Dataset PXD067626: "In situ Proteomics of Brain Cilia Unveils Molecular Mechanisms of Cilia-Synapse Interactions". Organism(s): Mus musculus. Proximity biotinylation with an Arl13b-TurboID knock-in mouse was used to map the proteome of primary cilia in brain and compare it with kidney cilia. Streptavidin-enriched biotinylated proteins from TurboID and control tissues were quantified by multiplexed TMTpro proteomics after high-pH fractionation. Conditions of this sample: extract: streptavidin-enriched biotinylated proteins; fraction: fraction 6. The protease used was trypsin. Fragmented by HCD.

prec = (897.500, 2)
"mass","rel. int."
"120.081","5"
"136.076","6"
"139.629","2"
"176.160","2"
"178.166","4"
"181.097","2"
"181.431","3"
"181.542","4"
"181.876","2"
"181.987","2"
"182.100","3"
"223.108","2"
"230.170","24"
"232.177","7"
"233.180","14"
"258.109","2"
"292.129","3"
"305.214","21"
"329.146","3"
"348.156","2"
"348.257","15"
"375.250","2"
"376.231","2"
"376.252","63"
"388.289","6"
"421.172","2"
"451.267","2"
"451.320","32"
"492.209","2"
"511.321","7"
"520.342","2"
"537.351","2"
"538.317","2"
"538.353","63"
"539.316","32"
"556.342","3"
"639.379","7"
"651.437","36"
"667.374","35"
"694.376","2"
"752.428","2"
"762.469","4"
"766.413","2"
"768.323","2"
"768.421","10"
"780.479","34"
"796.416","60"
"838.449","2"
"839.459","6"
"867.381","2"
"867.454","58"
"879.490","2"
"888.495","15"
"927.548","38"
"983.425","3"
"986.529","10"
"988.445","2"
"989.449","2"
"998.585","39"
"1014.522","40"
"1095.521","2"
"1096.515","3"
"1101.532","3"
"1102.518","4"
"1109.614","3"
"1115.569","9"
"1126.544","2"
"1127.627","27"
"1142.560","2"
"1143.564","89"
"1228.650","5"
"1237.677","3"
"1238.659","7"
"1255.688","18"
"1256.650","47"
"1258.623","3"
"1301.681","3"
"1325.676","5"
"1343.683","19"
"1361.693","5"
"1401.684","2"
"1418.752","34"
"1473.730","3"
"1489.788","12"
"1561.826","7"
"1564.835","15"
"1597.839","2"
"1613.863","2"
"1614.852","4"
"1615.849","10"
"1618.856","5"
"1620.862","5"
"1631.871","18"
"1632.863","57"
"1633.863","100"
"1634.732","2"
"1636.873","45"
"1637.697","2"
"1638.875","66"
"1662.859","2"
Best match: [TMTpro]-AYQEAFEISK[TMTpro], confident, 99%
Modified residues: a TMTpro tag on the N-terminus and a TMTpro tag on K10
Intensity explained: 65%
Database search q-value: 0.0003
Assigned peaks: 1143.564 b7+, 538.353 y2+, 376.252 b1+, 796.416 b4+, 867.454 b5+, 1256.650 b8+, 1014.522 b6+, 998.585 y6+, 927.548 y5+, 651.437 y3+, 667.374 b3+, 780.479 y4+, 1418.752 y9+, 539.316 b2+, 451.320 y1+, 1127.627 y7+, 305.214 whole tag, 1343.683 b9+, 1255.688 y8+, 888.495 p-H2O++, 348.257 a1+, 986.529 a6+, 768.421 a4+, 1115.569 a7+, 639.379 a3+, 511.321 a2+, 136.076 Y immonium, 839.459 a5+, 1228.650 a8+, 1325.676 b9-H2O+, 120.081 F immonium, 762.469 y4-H2O+, 1109.614 y7-H2O+, 329.146 int. QEA, 292.129 int. YQ, 1237.677 y8-H2O+, 348.156 int. EAF, 520.342 y2-H2O+, 421.172 int. YQE, 1126.544 b7-NH3+, 492.209 int. YQEA, 258.109 int. QE